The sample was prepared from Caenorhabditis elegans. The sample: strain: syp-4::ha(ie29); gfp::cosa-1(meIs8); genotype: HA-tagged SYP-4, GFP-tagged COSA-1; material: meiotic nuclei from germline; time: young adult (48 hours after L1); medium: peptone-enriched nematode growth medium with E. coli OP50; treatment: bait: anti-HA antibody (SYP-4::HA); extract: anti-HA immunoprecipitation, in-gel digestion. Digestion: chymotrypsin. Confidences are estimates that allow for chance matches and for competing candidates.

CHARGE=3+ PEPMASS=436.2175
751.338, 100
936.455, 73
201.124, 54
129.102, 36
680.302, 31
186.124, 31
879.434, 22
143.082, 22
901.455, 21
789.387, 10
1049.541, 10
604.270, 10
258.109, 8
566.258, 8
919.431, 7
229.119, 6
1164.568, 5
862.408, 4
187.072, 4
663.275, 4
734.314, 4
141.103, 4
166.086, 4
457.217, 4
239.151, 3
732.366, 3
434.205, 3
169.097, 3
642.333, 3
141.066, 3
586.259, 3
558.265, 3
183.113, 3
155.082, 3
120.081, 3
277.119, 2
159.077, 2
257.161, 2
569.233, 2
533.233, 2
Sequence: AADIGKANDREF
Reliability: 99%
Modifications: none
Calculated mass: 1305.6313 Da
Matched intensity: 79%
Cleavages seen: 8 of 11
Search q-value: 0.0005
Precursor neutral mass: 1305.631 Da
Order taken from the database: D9-E11
Peak assignments: y1 at 166.086; y4 at 566.258; y5 at 680.302; y6 at 751.338; y7 at 879.434; y8 at 936.455; y9 at 1049.541; y10 at 1164.568; b2 at 143.082; b3 at 258.109; y2-18 at 277.119; y3-17 at 434.205; y5-17 at 663.275; y6-17 at 734.314; y7-17 at 862.408; y8-17 at 919.431; internal AD-28 at 159.077; internal GK at 186.124; internal AD at 187.072; internal DI-28 at 201.124; internal DI at 229.119; internal GKA at 257.161; internal ANDR at 457.217; F immonium at 120.081